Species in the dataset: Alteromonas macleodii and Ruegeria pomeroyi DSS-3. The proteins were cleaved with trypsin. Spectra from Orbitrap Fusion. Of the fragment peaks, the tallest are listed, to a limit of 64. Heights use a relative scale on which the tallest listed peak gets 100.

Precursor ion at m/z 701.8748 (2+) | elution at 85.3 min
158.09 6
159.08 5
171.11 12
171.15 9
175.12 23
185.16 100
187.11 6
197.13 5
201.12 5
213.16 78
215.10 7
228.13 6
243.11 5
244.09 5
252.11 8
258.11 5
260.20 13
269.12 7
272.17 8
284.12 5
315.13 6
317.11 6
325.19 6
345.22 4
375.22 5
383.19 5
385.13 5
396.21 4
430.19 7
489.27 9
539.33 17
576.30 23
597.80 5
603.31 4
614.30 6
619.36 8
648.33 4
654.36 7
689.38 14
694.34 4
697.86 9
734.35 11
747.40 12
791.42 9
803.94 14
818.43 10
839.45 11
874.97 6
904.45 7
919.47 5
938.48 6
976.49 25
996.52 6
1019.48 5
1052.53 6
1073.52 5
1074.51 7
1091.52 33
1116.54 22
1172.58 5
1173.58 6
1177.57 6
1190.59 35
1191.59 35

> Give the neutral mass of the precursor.
1401.735 Da, where the mass equals 2 times (m/z − 1.00728).

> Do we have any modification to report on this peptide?
None to report.

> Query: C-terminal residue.
Lysine [K].

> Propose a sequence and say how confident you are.
IVVDGTELSNDLK - high, 99%

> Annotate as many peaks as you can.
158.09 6 n/a
159.08 5 internal-GT
171.11 12 n/a
171.15 9 n/a
175.12 23 n/a
185.16 100 a2
187.11 6 internal-VD-28
197.13 5 n/a
201.12 5 internal-LS
213.16 78 b2
215.10 7 internal-VD
228.13 6 n/a
243.11 5 n/a
244.09 5 n/a
252.11 8 n/a
258.11 5 n/a
260.20 13 y2
269.12 7 n/a
272.17 8 n/a
284.12 5 n/a
315.13 6 n/a
317.11 6 internal-SND
325.19 6 n/a
345.22 4 n/a
375.22 5 y3
383.19 5 n/a
385.13 5 n/a
396.21 4 n/a
430.19 7 internal-LSND
489.27 9 y4
539.33 17 n/a
576.30 23 y5
597.80 5 n/a
603.31 4 n/a
614.30 6 n/a
619.36 8 n/a
648.33 4 n/a
654.36 7 n/a
689.38 14 y6
694.34 4 n/a
697.86 9 n/a
734.35 11 n/a
747.40 12 n/a
791.42 9 n/a
803.94 14 n/a
818.43 10 y7
839.45 11 n/a
874.97 6 n/a
904.45 7 n/a
919.47 5 y8
938.48 6 n/a
976.49 25 y9
996.52 6 n/a
1019.48 5 n/a
1052.53 6 n/a
1073.52 5 y10-18
1074.51 7 n/a
1091.52 33 y10
1116.54 22 n/a
1172.58 5 y11-18
1173.58 6 y11-18 isotope
1177.57 6 n/a
1190.59 35 y11
1191.59 35 y11 isotope

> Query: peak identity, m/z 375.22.
The signal at m/z 375.22 corresponds to y3, namely the last 3 residues (DLK), charge 1+.

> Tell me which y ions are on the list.
y2, y3, y4, y5, y6, y7, y8, y9, y10 and y11.

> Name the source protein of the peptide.
Glutamate/glutamine/aspartate/asparagine ABC transporter, ATP-binding protein (SPO0522, Q5LW21, Ruegeria pomeroyi), residues 79 to 91.